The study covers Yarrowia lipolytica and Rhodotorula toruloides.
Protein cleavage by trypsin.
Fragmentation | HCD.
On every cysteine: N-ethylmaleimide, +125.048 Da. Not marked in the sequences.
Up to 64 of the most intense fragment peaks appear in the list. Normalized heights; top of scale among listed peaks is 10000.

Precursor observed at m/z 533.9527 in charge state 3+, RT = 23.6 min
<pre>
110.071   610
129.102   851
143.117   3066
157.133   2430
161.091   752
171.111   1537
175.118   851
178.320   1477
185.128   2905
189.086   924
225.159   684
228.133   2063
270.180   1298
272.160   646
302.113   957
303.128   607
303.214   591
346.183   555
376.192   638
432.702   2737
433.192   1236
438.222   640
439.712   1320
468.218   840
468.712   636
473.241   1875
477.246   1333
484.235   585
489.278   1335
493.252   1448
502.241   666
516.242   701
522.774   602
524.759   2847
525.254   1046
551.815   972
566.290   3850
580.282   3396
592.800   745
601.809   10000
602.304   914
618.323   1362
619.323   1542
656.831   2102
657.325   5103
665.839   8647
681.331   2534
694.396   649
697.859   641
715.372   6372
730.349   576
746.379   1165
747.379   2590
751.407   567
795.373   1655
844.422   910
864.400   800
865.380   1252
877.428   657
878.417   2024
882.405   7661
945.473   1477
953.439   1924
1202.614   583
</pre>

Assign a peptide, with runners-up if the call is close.
GLVQASVTSSTHERK (0.99)

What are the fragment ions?
y2 (303.214), y7 (844.422), y8 (945.473), y8++ (473.241), y9++ (522.774), y10++ (566.290), y11 (1202.614), y11++ (601.809), y12++ (665.839), y13++ (715.372), b2 (171.111), b3 (270.180), y1-H2O (129.102), y11-H2O++ (592.800), y12-H2O++ (656.831), y12-NH3++ (657.325), a2 (143.117), int. TS-CO (161.091), int. TS (189.086), int. VQ (228.133), Imm-H (110.071)
Apparently also in the isolation window: LASNTSFNGR (2+, m/z 533.77): y1 (175.118), b2 (185.128), b3 (272.160), y3 (346.183), y4 (493.252), y5 (580.282), y6 (681.331), y7 (795.373), y8 (882.405), y9 (953.439)